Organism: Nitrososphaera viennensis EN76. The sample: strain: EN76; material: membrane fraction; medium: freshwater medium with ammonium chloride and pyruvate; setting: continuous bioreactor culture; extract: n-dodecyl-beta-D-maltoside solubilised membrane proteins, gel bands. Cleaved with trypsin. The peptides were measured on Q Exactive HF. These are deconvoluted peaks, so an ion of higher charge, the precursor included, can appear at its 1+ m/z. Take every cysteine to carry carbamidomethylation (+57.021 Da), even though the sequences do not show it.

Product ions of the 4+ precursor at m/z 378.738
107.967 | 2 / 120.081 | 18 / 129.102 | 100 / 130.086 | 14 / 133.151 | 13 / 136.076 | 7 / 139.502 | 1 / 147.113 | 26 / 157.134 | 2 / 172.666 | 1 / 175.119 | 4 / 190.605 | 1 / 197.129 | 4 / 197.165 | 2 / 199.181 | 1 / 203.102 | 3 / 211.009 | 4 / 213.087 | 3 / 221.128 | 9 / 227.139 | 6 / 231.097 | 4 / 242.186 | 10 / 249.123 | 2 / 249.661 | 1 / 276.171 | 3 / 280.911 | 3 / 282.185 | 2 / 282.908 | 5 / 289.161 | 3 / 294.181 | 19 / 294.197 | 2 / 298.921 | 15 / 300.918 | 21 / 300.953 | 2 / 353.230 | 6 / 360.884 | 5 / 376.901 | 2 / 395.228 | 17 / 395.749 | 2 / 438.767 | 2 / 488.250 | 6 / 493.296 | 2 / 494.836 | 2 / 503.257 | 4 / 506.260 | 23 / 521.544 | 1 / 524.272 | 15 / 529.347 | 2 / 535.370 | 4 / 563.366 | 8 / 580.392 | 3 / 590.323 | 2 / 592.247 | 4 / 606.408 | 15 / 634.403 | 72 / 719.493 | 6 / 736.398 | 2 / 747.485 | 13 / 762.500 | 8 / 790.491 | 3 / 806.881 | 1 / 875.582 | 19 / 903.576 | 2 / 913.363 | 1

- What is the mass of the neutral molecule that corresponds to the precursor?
  Take the m/z, subtract 1.00728, multiply what remains by 4, and you get 1510.923 Da.

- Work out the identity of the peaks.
  147.113 y1, 294.181 y2, 395.228 y3, 524.272 y4, 242.186 b2, 875.582 b8, 494.836 b9++, 129.102 y1-H2O, 130.086 y1-NH3, 276.171 y2-H2O, 506.260 y4-H2O, 353.230 internal PVR, 563.366 internal PVRPL, 634.403 internal PVRPLA, 120.081 F immonium

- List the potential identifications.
  1. IKPVRPLAIETFK 99%